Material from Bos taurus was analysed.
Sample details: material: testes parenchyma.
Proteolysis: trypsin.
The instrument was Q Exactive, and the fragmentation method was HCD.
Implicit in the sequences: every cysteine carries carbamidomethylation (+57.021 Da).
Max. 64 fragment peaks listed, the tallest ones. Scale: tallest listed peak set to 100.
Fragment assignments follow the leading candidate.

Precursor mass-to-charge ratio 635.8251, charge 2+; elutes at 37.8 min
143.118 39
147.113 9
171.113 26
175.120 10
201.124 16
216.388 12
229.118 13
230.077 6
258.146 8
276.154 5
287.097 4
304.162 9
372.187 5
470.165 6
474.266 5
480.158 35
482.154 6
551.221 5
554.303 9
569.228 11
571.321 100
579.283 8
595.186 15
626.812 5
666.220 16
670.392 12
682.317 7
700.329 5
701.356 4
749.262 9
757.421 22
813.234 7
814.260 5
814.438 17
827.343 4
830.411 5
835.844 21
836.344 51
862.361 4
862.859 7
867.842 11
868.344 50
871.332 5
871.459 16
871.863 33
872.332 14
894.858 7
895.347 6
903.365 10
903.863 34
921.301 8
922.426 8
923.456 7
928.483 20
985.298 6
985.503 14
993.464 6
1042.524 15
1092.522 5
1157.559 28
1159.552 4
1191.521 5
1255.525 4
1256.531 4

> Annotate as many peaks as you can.
- 175.120: y1
- 201.124: a2
- 229.118: b2
- 230.077: internal-N(deam)GG
- 258.146: a3
- 287.097: internal-N(deam)GGG
- 304.162: y2
- 474.266: y4
- 554.303: y5-NH3
- 571.321: y5
- 579.283: y13++
- 626.812: p-H2O++
- 670.392: y6
- 682.317: b9-H2O
- 700.329: b9
- 757.421: y7
- 814.438: y8
- 871.459: y9
- 928.483: y10
- 985.503: y11
- 1042.524: y12
- 1157.559: y13

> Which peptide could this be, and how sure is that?
IN(deam)GGGGGSVPGIER, 99%

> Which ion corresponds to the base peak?
At m/z 571.321 the ion is y5, which denotes the last 5 residues (PGIER), charge 1+.

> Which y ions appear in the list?
y1, y2, y4, y5, y6, y7, y8, y9, y10, y11, y12 and y13.